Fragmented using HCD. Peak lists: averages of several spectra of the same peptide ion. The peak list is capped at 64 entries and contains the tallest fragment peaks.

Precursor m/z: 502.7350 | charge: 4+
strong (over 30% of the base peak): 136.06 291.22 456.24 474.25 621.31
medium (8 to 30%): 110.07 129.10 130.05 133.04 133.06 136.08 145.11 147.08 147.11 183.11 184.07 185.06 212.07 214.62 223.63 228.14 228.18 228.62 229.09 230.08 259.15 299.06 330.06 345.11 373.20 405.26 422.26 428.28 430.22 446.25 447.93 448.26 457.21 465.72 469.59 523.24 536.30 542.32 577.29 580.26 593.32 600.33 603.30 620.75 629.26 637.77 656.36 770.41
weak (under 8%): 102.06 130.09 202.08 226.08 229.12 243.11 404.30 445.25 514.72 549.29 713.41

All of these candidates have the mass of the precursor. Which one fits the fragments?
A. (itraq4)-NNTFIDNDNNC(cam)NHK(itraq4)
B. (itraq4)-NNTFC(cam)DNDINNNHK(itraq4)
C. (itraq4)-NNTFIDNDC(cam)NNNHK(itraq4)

Answer: C, (itraq4)-NNTFIDNDC(cam)NNNHK(itraq4). Count the b and y ions that match: 11 for A, 9 for B and 13 for C.

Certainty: 99%
What each peak is: imm(H) = 110.07 | imm(C(cam)) = 133.04 | whole tag = 145.11 | int. DN-CO = 202.08 | int. NN = 229.09 | int. ID = 229.12 | int. DN = 230.08 | b1 = 259.15 | y1 = 291.22 | int. DND = 345.11 | b2 = 373.20 | y2 = 428.28 | a3 = 446.25 | b3-H2O = 456.24 | y6^2+ = 465.72 | b3 = 474.25 | y7-NH3^2+ = 514.72 | y7^2+ = 523.24 | y3 = 542.32 | y8^2+ = 580.26 | a4 = 593.32 | b4-H2O = 603.30 | b4 = 621.31 | y9-NH3^2+ = 629.26 | y9^2+ = 637.77 | y4 = 656.36 | y5 = 770.41